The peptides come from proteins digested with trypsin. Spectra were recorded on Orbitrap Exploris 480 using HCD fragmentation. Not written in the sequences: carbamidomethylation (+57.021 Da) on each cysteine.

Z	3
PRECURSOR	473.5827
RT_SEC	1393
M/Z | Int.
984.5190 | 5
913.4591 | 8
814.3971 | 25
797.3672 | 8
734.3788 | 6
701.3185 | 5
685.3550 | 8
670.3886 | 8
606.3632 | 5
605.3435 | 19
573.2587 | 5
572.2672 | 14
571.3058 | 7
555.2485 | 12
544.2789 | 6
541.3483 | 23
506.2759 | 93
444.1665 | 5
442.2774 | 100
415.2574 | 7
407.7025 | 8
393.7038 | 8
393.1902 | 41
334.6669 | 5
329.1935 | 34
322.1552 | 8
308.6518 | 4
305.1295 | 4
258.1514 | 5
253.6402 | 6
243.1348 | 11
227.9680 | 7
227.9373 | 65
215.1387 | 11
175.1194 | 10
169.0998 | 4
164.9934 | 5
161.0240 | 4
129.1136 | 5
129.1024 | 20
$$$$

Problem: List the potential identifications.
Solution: LEKAENEVLAM[+15.9949]R (confidence 99%)

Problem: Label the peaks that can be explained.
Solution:
129.1136,immonium R
175.1194,y1
215.1387,a2
243.1348,b2
253.6402,y4++
305.1295,y2-NH3
322.1552,y2
329.1935,y3-CH4SO
334.6669,b6-NH3++
393.1902,y3
407.7025,b7++
442.2774,y4-CH4SO
506.2759,y4
541.3483,y5-CH4SO
571.3058,b5
605.3435,y5
670.3886,y6-CH4SO
685.3550,b6
734.3788,y6
797.3672,b7-NH3
814.3971,b7
913.4591,b8

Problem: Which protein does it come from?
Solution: B-cell receptor-associated protein (Bcap31, A0AAX6SFM9, Heterocephalus glaber), residues 225 to 236.

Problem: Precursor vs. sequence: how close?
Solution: The theoretical m/z is 473.5818, which gives an error of +1.9 ppm.

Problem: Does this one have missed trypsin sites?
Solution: Yes; the enzyme missed 1, after K3.